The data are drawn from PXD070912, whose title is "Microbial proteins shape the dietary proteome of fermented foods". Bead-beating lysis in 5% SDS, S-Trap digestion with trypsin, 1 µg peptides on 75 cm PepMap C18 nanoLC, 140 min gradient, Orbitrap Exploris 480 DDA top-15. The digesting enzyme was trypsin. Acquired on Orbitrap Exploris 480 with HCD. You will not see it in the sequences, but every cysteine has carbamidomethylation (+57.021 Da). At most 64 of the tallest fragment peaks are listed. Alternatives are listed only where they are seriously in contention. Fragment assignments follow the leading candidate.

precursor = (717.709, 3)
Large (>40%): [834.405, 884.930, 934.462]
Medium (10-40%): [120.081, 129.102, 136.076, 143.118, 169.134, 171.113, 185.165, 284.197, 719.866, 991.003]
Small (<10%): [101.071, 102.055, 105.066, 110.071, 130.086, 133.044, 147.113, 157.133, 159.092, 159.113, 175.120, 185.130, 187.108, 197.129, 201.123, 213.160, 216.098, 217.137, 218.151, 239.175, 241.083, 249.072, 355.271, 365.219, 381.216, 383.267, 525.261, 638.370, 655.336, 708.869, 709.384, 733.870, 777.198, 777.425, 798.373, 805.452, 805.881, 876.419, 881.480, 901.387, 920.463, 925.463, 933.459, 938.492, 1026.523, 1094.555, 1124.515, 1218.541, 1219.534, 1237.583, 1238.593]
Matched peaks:
  147.113 y1 +K
  218.151 y2 +A
  365.219 y3 +F
  719.866 y13(2+)
  834.405 y16(2+) +GGD
  884.930 y17(2+) +T
  934.462 y18(2+) +V
  991.003 y19(2+) +L
  1026.523 y20(2+) +A
  171.113 b2 +VA
  284.197 b3 +L
  383.267 b4 +V
  129.102 y1-H2O
  130.086 y1-NH3
  201.123 y2-NH3
  876.419 y17-NH3(2+)
  925.463 y18-H2O(2+)
  143.118 a2
  355.271 a4
  157.133 AL-CO internal
  185.130 AL internal
  185.165 LV-CO internal
  213.160 LV internal
  216.098 TGG internal
  120.081 F immonium
  133.044 C(cam) immonium
Matches:
- VALVTGGDSGIGRAVCLCFAK | 99%
Modified residues: only the fixed ones; Cleavages seen: 9 of 20; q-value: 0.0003; Precursor neutral mass: 2150.105 Da